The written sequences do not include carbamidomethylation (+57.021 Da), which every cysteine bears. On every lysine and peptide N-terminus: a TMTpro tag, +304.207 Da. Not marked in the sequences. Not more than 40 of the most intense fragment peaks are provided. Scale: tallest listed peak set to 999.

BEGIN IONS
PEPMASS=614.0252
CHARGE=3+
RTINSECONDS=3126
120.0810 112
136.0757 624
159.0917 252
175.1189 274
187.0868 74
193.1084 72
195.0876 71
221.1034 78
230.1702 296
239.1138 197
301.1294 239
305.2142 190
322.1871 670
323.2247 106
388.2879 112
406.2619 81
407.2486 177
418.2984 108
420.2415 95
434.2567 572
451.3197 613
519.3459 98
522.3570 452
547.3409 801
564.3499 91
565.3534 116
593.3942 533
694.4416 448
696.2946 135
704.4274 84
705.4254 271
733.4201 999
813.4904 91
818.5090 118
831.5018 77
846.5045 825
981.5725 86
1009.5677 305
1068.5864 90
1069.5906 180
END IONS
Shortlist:
  ELWLYHTAAK (confidence 0.99)
Mods: only the fixed ones
Theoretical neutral mass: 1839.0540 Da
Precursor mass error: -0.1 ppm
Share of listed intensity explained: 75%
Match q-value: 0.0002
From protein: Volume-regulated anion channel subunit LRRC8A (Lrrc8a, Q4V8I7)
Organism: Rattus norvegicus
Measured neutral mass: 1839.054 Da
Assignments:
ion	m/z
y1	451.32
y2	522.36
y3	593.39
y4	694.44
y5	831.50
b1	434.26
b2	547.34
b3	733.42
b4	846.50
b5	1009.57
y5-H2O	813.49
y5-H2O^2+	407.25
a1	406.26
a2	519.35
a3	705.43
a4	818.51
a5	981.57
internal HT-H2O	221.10
internal HT	239.11
internal YH	301.13
imm Y	136.08
imm W	159.09
tag ion	305.21

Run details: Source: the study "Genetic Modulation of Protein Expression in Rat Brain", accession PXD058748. Organism of origin: Rattus norvegicus. Sample details: material: whole brain. Protease: trypsin. Instrument: Orbitrap Fusion (fragmentation by HCD).